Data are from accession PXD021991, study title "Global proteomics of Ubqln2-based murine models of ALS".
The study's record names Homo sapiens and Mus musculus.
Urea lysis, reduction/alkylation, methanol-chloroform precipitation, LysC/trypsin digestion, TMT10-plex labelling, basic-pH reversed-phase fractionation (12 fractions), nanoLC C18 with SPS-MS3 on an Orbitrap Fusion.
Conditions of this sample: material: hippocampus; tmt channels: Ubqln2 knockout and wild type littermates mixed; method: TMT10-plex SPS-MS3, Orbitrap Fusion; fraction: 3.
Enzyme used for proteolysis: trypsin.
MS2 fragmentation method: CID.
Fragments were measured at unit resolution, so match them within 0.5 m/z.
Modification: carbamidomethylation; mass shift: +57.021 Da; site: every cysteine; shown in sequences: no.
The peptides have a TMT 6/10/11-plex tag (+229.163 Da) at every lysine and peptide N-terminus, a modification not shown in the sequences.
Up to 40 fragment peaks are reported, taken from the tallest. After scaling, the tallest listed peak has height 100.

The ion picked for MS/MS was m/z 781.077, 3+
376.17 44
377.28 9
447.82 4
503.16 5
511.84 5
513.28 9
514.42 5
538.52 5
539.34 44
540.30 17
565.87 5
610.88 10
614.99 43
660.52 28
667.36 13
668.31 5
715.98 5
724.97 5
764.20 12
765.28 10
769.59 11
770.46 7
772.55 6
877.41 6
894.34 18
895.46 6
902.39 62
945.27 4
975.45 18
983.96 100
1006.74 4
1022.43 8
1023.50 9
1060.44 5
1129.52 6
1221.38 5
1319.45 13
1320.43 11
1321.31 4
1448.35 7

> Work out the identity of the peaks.
y1 +K: 376.17
y2 +Y: 539.34
y3 +Q: 667.36
y5 +LN: 894.34
y5^2: 447.82
y6 +Q: 1022.43
y6^2: 511.84
y15^2: 1006.74
b3 +VAI: 513.28
b7: 945.27
b8 +D: 1060.44
b9^2 +C: 610.88
b10 +V: 1319.45
b10^2: 660.52
b14^2: 902.39
b15^2 +Y: 983.96
y4-NH3: 764.20
y5-NH3: 877.41
y1 iso1: 377.28
y2 iso1: 540.30
y3 iso1: 668.31
y5 iso1: 895.46
b10 iso1: 1320.43

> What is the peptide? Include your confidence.
VAISDTEDCVQLNQYK
P(correct): 99%